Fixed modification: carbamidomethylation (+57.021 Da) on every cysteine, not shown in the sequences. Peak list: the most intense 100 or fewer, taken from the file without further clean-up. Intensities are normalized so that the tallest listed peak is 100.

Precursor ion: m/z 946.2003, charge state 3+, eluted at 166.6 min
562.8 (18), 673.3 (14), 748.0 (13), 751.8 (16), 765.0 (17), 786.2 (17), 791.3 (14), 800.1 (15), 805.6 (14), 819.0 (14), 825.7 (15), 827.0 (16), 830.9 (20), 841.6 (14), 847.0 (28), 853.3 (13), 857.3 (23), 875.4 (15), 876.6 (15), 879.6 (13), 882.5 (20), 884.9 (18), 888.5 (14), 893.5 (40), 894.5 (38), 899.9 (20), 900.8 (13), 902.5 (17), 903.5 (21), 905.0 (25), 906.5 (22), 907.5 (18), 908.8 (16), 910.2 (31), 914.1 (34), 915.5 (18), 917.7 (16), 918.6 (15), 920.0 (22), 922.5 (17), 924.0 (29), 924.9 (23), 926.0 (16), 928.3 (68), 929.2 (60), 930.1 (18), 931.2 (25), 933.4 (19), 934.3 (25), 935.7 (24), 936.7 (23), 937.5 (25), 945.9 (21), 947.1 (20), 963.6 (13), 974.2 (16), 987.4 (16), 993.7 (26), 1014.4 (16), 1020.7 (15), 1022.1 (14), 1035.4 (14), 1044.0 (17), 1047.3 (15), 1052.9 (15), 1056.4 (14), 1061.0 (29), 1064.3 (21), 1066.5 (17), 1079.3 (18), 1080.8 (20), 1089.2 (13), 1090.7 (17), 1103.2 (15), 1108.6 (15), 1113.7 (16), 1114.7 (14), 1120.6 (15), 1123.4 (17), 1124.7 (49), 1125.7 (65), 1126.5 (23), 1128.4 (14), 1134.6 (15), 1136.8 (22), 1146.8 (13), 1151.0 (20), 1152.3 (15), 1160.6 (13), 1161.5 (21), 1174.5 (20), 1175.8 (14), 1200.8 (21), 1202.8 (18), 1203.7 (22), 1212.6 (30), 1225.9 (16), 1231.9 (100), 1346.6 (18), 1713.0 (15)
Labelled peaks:
673.3,y6
1124.7,y10
1064.3,y19²⁺
1113.7,y20²⁺ +V
800.1,b16²⁺
905.0,b18²⁺ +LP
Proposed sequence: VVAVIGAVVDVQFDDALPQILNALEVK as its M+1 isotope
Estimated confidence: 0.35

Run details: Organism of origin: Magallana gigas. Conditions of this sample: material: gill mitochondria; extract: phosphoprotein-enriched mitochondrial proteins. Digestion protease: trypsin. The fragmentation method was CID. Expect fragment mass errors of up to 0.5 m/z.